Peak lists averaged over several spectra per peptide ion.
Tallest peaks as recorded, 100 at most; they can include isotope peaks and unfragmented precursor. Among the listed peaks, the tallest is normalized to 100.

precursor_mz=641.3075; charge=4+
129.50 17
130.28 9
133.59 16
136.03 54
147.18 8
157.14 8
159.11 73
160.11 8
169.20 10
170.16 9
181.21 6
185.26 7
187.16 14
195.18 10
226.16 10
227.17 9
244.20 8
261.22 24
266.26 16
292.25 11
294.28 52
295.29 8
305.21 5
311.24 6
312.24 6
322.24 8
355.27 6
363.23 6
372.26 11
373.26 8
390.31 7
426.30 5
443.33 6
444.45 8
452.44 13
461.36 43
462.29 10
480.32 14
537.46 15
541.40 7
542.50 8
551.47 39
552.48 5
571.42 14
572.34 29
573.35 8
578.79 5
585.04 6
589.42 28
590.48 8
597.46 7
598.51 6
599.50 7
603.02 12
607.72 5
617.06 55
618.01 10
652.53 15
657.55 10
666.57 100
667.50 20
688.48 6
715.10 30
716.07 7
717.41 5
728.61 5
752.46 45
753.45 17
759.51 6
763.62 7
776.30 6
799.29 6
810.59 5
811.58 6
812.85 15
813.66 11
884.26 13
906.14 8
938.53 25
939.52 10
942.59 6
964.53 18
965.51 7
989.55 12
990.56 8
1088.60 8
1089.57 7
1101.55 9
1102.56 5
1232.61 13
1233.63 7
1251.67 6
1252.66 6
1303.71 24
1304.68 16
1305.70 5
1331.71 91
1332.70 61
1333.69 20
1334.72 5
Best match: STDFLREDHMVPPVWYQAENK - near certain
Theoretical neutral mass: 2561.2009 Da
Share of listed intensity explained: 58%
Peak annotations: Y immonium 136.03; y1 147.18; W immonium 159.11; y2-NH3 244.20; y2 261.22; y3-H2O 372.26; y3 390.31; y4-H2O 443.33; y4 461.36; y4 13C 462.29; b9²⁺ 551.47; y5-H2O 571.42; y5-NH3 or y14³⁺ 572.34; y5 589.42; y5 13C 590.48; b10²⁺ 617.06; b11²⁺ 666.57; b12²⁺ 715.10; y6 752.46; y6 13C 753.45; b13²⁺ 763.62; b14²⁺ 812.85; b15²⁺ 906.14; y7 938.53; y7 13C 939.52; b8 964.53; b8 13C 965.51; b9 1101.55; b9 13C 1102.56; b10 1232.61; b10 13C 1233.63; b11 1331.71; b11 13C 1332.70

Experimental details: The sample was prepared from Zea mays. Fragmented using HCD. Low-resolution MS/MS; allow 0.5 m/z on fragment masses.